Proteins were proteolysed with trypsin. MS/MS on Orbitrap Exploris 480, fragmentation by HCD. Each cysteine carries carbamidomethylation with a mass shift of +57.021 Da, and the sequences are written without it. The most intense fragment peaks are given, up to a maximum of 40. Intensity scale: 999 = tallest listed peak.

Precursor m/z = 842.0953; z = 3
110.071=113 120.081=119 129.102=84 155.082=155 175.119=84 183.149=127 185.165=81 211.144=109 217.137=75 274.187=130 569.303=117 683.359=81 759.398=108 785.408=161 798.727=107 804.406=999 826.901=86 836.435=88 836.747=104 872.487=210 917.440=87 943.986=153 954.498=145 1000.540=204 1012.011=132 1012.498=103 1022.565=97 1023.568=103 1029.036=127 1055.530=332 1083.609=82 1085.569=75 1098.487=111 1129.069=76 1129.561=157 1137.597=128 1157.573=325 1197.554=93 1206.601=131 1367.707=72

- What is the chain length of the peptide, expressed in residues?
  22 residues.

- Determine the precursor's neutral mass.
  Take the m/z, subtract 1.00728, multiply what remains by 3, and you get 2523.264 Da.

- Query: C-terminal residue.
  R = arginine.

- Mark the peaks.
  110.071: immonium H
120.081: immonium F
155.082: internal PG
175.119: y1
183.149: a2
211.144: b2
274.187: y2
569.303: y9²⁺
683.359: y11²⁺
759.398: y6
804.406: y21³⁺
826.901: b15²⁺
872.487: y7
917.440: b9
954.498: y16²⁺
1000.540: y8
1012.011: y17²⁺
1055.530: y18²⁺
1129.069: y19²⁺
1129.561: y19²⁺ isotope
1137.597: y9
1157.573: y20²⁺

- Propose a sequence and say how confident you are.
  LPGFSDSNVIEVEHQLQVEEVR (prob. 99%)